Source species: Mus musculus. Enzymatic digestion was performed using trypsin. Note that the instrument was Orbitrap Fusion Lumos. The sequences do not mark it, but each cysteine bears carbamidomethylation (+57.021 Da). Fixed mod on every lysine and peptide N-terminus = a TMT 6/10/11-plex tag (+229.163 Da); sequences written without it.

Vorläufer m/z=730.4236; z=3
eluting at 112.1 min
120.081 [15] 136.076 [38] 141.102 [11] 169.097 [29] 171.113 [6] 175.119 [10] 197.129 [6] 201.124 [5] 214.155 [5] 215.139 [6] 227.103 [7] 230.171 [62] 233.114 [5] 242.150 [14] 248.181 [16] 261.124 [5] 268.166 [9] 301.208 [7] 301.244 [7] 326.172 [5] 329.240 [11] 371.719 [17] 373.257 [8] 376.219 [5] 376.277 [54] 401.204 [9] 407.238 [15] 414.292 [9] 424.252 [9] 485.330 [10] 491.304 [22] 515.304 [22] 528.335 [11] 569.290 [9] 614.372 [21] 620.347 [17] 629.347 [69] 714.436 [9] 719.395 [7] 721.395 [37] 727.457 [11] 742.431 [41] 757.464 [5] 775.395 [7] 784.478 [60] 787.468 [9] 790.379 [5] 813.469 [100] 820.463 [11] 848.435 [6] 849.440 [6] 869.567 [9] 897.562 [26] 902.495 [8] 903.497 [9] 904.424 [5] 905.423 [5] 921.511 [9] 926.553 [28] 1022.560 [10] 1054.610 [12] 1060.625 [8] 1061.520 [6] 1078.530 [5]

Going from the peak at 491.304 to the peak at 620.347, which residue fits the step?
The interval measures 129.043 and matches glutamate (E), residue mass 129.043.

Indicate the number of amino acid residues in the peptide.
16 residues in total.

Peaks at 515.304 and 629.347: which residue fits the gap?
Measured gap 114.043 versus residue mass 114.043: a match to asparagine (N).

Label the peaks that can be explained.
376.277	y1 +K
491.304	y2 +D
620.347	y3 +E
721.395	y4 +T
820.463	y5 +V
921.511	y6 +T
1022.560	y7 +T
329.240	b1 +V
515.304	b3 +AD
629.347	b4 +N
742.431	b5 +L
813.469	b6 +A
926.553	b7 +I
1054.610	b8 +Q
903.497	y6-18
301.244	a1
714.436	a5
197.129	LT-18 internal
201.124	TV internal
214.155	IQ-28 internal
215.139	LT internal
242.150	IQ internal
230.171	cleaved tag

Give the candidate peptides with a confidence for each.
VADNLAIQLTTVTEDK [99%]

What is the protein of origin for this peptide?
Interleukin enhancer-binding factor 3 (Ilf3, Q9Z1X4), residues 128 to 143.

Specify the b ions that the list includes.
b1, b3, b4, b5, b6, b7 and b8.

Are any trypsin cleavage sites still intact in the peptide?
Missed sites: 0.